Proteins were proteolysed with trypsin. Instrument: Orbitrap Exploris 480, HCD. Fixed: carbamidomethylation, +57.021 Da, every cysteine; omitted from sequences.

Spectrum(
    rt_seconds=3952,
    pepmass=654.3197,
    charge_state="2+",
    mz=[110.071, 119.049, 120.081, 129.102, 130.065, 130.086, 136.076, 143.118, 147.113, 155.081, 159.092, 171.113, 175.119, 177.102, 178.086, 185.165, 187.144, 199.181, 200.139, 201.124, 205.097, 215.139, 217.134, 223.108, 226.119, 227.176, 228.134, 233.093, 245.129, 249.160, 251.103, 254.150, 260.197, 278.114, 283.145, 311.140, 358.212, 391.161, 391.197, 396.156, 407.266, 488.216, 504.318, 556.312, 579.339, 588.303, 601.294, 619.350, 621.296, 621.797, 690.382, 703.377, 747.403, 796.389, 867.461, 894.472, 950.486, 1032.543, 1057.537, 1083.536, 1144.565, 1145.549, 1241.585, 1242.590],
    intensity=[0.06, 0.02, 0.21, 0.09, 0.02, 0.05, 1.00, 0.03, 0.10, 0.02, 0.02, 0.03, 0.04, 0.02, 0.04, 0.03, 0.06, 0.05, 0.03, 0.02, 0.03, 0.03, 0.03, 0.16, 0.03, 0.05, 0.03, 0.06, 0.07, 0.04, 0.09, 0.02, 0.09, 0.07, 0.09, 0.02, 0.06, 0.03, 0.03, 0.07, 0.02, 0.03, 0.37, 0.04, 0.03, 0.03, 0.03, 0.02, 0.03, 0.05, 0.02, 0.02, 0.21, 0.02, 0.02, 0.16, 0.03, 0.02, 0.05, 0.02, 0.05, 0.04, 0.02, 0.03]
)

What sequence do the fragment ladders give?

The uncharged mass of the precursor at m/z 654.3197 (2+) is 1306.625 Da.

y series, read from the C-terminus, beginning at water plus a proton (19.018):
y1 147.113: +128.095 = K
y2 260.197: +113.084 = L/I
y3 407.266: +147.069 = F
y4 504.318: +97.052 = P
y5 619.350: +115.032 = D
y6 690.382: +71.032 = A
y7 747.403: +57.021 = G
y8 894.472: +147.069 = F
y9 1057.537: +163.065 = Y
y10 1144.565: +87.028 = S
Taking the last y ion from MH+ leaves 163.07 = Y

The spectrum matches YSYFGADPFLK, whose calculated mass is 1306.623 Da. The mass differences alone cannot distinguish L from I.

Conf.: secure
Interpreted peaks: y(1) = 147.113, y(2) = 260.197, y(3) = 407.266, y(4) = 504.318, y(5) = 619.350, y(6) = 690.382, y(7) = 747.403, y(8) = 894.472, y(9) = 1057.537, y(10) = 1144.565, b(2) = 251.103, y(1)-H2O = 129.102, y(1)-NH3 = 130.086, b(2)-H2O = 233.093, b(3)-H2O = 396.156, a(2) = 223.108, internal-FG-CO = 177.102, internal-FG = 205.097, internal-PF-CO = 217.134, internal-PF = 245.129, internal-YF-CO = 283.145, internal-YF = 311.140, internal-PFL = 358.212, internal-FGAD = 391.161, imm F = 120.081, imm Y = 136.076
Probably co-isolated: YNLLLVPGSGFGCPGHIR/3 at m/z 653.01, with y(1) = 175.119, b(2) = 278.114, b(3) = 391.197, y(5) = 579.339, y(7) = 796.389, y(12) = 1241.585